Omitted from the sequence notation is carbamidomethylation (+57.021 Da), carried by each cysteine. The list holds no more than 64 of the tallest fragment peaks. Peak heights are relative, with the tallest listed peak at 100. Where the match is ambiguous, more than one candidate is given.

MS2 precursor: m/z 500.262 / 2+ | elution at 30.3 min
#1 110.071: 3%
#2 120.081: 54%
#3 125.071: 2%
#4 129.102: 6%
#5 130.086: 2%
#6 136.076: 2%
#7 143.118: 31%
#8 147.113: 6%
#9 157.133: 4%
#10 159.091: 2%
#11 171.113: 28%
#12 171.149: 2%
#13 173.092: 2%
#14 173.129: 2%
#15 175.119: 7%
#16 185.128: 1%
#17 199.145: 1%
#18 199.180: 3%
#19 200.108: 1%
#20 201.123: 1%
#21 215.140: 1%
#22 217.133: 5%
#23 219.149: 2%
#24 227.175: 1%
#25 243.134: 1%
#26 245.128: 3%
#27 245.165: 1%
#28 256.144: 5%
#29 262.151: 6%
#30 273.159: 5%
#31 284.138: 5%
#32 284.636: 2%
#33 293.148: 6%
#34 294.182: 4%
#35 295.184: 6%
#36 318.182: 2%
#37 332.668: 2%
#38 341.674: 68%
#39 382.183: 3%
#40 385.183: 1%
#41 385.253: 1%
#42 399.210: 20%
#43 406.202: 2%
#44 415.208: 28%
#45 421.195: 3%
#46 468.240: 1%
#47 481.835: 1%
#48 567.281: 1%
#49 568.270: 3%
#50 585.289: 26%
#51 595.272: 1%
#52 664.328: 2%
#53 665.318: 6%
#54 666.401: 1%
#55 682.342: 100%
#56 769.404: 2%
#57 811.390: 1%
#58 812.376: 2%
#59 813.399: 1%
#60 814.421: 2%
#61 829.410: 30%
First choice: AVFPWHSR, 99%
PTMs: none | Explained intensity: 87% | Precursor neutral mass: 998.509 Da | Order taken from the database: A1-V2
Explained peaks: 110.07 -> imm H, 120.08 -> imm F, 143.12 -> a2, 159.09 -> imm W, 171.11 -> b2, 175.12 -> y1, 217.13 -> FP-CO internal, 245.13 -> FP internal, 256.14 -> PW-CO internal, 262.15 -> y2, 284.14 -> PW internal, 284.64 -> y4-NH3^2, 293.15 -> y4^2, 318.18 -> b3, 332.67 -> y5-H2O^2, 341.67 -> y5^2, 382.18 -> y3-NH3, 399.21 -> y3, 406.20 -> y6-H2O^2, 415.21 -> y6^2, 421.20 -> PWH internal, 567.28 -> y4-H2O, 568.27 -> FPWH internal, 585.29 -> y4, 664.33 -> y5-H2O, 665.32 -> y5-NH3, 682.34 -> y5, 812.38 -> y6-NH3, 829.41 -> y6

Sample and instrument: Conditions of this sample: run type: standard. Fragment ions were generated by HCD. Sample: chemically synthesised peptides.